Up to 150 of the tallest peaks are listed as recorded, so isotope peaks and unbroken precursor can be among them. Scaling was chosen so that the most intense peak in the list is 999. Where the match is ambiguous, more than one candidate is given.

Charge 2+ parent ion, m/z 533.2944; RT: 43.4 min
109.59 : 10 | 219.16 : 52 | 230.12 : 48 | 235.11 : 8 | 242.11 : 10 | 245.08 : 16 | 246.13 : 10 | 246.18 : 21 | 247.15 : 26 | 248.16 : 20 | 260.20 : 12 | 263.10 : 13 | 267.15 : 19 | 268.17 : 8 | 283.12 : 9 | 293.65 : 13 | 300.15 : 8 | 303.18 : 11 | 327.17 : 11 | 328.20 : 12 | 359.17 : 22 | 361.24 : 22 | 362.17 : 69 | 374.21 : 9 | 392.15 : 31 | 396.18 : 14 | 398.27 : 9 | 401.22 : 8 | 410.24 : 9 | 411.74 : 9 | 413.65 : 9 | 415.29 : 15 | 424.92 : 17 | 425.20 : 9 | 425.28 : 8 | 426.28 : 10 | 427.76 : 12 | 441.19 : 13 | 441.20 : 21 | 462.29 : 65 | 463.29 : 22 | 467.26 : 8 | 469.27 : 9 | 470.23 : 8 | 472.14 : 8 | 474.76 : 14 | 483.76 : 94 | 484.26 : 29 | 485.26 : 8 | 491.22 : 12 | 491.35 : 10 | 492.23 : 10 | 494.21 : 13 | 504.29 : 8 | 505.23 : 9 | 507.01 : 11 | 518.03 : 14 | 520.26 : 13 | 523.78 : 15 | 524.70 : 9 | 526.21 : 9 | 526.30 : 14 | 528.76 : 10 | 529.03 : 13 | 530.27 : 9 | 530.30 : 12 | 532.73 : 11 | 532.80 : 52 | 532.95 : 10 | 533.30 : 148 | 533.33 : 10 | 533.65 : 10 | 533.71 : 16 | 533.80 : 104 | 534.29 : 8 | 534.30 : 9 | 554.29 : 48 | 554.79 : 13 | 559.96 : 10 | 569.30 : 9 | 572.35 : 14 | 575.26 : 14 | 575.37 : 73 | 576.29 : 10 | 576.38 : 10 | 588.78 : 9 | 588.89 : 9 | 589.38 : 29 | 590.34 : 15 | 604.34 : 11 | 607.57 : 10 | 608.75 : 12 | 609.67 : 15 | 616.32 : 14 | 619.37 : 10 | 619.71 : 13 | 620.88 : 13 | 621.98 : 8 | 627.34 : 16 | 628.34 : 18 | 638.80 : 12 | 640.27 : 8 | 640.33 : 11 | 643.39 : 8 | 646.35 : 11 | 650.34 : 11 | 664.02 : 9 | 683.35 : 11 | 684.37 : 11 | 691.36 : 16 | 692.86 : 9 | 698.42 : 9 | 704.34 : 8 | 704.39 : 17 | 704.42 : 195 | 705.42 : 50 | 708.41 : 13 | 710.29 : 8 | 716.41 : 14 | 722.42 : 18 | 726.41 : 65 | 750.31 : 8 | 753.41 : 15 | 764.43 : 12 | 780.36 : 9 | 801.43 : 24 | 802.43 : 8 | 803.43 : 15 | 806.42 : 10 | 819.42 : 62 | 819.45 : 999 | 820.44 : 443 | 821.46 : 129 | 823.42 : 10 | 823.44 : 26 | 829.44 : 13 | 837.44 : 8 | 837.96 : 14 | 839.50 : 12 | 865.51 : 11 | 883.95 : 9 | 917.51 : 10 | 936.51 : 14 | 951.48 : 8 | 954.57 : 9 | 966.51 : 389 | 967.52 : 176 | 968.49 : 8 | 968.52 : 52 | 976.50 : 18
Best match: VFDELTLTK
Posterior probability: 0.99
Elemental formula: C49H80N10O16
Intensity explained: 58%
Backbone bonds with an ion: 7 of 8
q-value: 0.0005
Source protein: Keratin, type I cytoskeletal 20 (KRT20, A6QQQ9)
Location: 179-187
Observed mass: 1064.574 Da
Order not fixed by the main ion series: T8-K9
Interpreted peaks: 248.16 y2 +TK, 361.24 y3 +L, 462.29 y4 +T, 575.37 y5 +L, 704.42 y6 +E, 819.45 y7 +D, 966.51 y8 +F, 483.76 y8 2+, 247.15 b2 +VF, 362.17 b3 +D, 491.22 b4 +E, 801.43 y7-H2O, 401.22 y7-H2O 2+, 474.76 y8-H2O 2+, 245.08 internal-DE, 263.10 internal-FD, 392.15 internal-FDE, 505.23 internal-FDEL, 463.29 y4 M+1, 484.26 y8 2+ M+1, 576.38 y5 M+1, 705.42 y6 M+1, 802.43 y7-H2O M+1, 820.44 y7 M+1, 967.52 y8 M+1, 968.52 y8 M+2

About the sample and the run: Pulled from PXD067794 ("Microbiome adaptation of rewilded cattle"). The biological source of the sample is Bos taurus. The sample: material: feces; setting: rewilded free-ranging herd, forest and coastal foraging; extract: microbial cell protein, in-gel tryptic digest. Digestion enzyme: trypsin. Instrument = timsTOF Pro.